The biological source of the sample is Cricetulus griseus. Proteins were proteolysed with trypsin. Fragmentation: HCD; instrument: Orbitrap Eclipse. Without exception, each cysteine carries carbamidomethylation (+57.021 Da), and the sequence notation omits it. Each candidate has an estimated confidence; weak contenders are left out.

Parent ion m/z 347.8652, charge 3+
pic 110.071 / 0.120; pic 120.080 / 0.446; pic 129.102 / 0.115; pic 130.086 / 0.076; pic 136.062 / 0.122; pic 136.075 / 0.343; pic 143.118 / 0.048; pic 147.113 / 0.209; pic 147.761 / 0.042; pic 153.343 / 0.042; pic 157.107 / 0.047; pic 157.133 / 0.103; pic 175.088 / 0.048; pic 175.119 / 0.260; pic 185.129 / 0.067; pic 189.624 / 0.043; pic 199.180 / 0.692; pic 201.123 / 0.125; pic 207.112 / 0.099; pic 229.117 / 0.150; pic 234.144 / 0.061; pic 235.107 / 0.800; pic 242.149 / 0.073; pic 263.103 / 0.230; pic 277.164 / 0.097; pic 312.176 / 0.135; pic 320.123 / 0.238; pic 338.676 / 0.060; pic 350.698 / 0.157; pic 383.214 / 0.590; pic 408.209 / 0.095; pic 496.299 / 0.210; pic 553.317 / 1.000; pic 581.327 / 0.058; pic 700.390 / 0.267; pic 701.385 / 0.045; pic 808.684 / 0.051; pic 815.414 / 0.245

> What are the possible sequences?
  LIDFGIAHR	99%

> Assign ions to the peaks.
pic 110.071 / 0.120 immonium H; pic 120.080 / 0.446 immonium F; pic 129.102 / 0.115 ?; pic 130.086 / 0.076 ?; pic 136.062 / 0.122 ?; pic 136.075 / 0.343 ?; pic 143.118 / 0.048 ?; pic 147.113 / 0.209 ?; pic 147.761 / 0.042 ?; pic 153.343 / 0.042 ?; pic 157.107 / 0.047 y1-H2O; pic 157.133 / 0.103 internal IA-CO; pic 175.088 / 0.048 ?; pic 175.119 / 0.260 y1; pic 185.129 / 0.067 internal IA; pic 189.624 / 0.043 ?; pic 199.180 / 0.692 a2; pic 201.123 / 0.125 internal ID-CO; pic 207.112 / 0.099 ?; pic 229.117 / 0.150 internal ID; pic 234.144 / 0.061 ?; pic 235.107 / 0.800 internal DF-CO; pic 242.149 / 0.073 internal GIA; pic 263.103 / 0.230 internal DF; pic 277.164 / 0.097 y5 2+; pic 312.176 / 0.135 y2; pic 320.123 / 0.238 internal DFG; pic 338.676 / 0.060 ?; pic 350.698 / 0.157 y6 2+; pic 383.214 / 0.590 y3; pic 408.209 / 0.095 y7 2+; pic 496.299 / 0.210 y4; pic 553.317 / 1.000 y5; pic 581.327 / 0.058 ?; pic 700.390 / 0.267 y6; pic 701.385 / 0.045 ?; pic 808.684 / 0.051 ?; pic 815.414 / 0.245 y7

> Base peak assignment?
The signal at m/z 553.317 is annotated y5: the last 5 residues (GIAHR), charge 1+.

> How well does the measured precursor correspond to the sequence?
The theoretical value, m/z 347.8662, yields a relative error of -2.8 ppm.

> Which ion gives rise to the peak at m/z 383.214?
Peak m/z 383.214 -> y3: the last 3 residues (AHR), charge 1+.

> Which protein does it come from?
non-specific serine/threonine protein kinase (I79_013846, G3HSL3), residues 186 to 194 (shared; other genes: 2).